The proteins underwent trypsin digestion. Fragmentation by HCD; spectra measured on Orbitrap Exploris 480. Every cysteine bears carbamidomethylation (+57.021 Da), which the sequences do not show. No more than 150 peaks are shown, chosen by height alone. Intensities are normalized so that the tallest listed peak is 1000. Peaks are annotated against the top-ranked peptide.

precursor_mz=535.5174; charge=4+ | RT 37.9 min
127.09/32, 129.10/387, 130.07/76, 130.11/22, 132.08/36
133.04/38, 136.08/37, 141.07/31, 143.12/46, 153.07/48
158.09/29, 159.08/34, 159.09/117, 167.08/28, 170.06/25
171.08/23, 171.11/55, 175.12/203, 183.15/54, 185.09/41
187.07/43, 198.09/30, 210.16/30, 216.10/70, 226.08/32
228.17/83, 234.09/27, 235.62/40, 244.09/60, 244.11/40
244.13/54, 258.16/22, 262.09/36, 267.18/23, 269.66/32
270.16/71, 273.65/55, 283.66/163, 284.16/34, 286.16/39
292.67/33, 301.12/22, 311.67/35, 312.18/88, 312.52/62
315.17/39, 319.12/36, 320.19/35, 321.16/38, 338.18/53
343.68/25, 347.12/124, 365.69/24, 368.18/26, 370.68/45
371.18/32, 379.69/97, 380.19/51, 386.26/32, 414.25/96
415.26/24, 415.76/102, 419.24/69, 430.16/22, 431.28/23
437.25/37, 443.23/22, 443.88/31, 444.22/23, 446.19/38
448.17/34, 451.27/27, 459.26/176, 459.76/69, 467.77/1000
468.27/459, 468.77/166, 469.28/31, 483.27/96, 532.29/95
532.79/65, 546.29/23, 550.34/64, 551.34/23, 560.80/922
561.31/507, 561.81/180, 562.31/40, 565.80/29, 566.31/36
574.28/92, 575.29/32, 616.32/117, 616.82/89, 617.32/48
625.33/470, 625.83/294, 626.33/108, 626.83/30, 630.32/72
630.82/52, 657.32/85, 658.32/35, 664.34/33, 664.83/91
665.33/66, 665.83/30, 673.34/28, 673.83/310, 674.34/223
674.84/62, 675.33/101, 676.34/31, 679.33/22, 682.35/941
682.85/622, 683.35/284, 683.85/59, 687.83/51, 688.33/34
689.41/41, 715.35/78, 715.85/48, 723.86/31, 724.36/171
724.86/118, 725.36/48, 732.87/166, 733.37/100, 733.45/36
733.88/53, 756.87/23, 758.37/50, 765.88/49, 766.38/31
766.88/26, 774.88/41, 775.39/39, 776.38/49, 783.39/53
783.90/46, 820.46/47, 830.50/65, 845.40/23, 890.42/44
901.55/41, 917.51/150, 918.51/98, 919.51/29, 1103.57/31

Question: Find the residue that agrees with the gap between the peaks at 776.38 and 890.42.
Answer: Spacing 114.04 -> asparagine (N), residue mass 114.04.

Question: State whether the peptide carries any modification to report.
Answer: No, nothing to report.

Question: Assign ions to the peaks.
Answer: y1 = 175.12, y2 = 338.18, y3 = 437.25, y4 = 550.34, y6^2 = 419.24, y7^2 = 467.77, y7^3 = 312.18, y8^2 = 532.29, y9^2 = 560.80, y10^2 = 625.33, y11^2 = 682.35, y12^2 = 732.87, y13^2 = 783.39, b2 = 228.17, b3 = 414.25, b4 = 574.28, b6 = 776.38, b7 = 890.42, y1-NH3 = 158.09, y2-NH3 = 321.16, y5-NH3 = 689.41, y6-NH3 = 820.46, y7-NH3 = 917.51, y7-NH3^2 = 459.26, y9-NH3 = 1103.57, y10-H2O^2 = 616.32, y11-H2O^2 = 673.34, y11-NH3^2 = 673.83, y12-H2O^2 = 723.86, y12-NH3^2 = 724.36, y13-NH3^2 = 774.88, b2-H2O = 210.16, b5-H2O = 657.32, b6-H2O = 758.37, b6-H2O^2 = 379.69, a3 = 386.26, a4 = 546.29, internal EG-CO = 159.08, internal EG = 187.07, internal TN-H2O = 198.09, internal TN = 216.10, internal NE-H2O = 226.08, internal CT-CO = 234.09, internal NE = 244.09, internal VW-CO = 258.16, internal CT = 262.09, internal VW = 286.16, internal NEG = 301.12, internal WC-CO = 319.12, internal WC = 347.12, internal NEGE = 430.16, internal VWC = 446.19, internal WCT = 448.17, imm. C(cam) = 133.04, imm. Y = 136.08, imm. W = 159.09, y7^3 13C = 312.52, b6-H2O^2 13C = 380.19, b3 13C = 415.26, y7-NH3^2 13C = 459.76, y7^2 13C = 468.27, y7^2 13C2 = 468.77, y7^2 13C3 = 469.28, y8^2 13C = 532.79, y4 13C = 551.34, y9^2 13C = 561.31, y9^2 13C2 = 561.81, y9^2 13C3 = 562.31, b4 13C = 575.29, y10-H2O^2 13C = 616.82, y10-H2O^2 13C2 = 617.32, y10^2 13C = 625.83, y10^2 13C2 = 626.33, y10^2 13C3 = 626.83, b5-H2O 13C = 658.32, y11-NH3^2 13C = 674.34, y11-NH3^2 13C2 = 674.84, y11-NH3^2 13C3 = 675.33, y11^2 13C = 682.85, y11^2 13C2 = 683.35, y11^2 13C3 = 683.85, y12-NH3^2 13C = 724.86, y12-NH3^2 13C2 = 725.36, y12^2 13C = 733.37, y12^2 13C2 = 733.88, y13-NH3^2 13C = 775.39, y13^2 13C = 783.90, y7-NH3 13C = 918.51, y7-NH3 13C2 = 919.51

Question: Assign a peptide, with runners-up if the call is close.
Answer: KVWCTTNEGEPMRIVYR
Reliability: very high, 99%

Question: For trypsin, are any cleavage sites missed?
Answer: No cut occurred after K1 and R13, so the count is 2.

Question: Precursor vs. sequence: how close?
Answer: A theoretical m/z of 535.5173 puts the error at +0.2 ppm.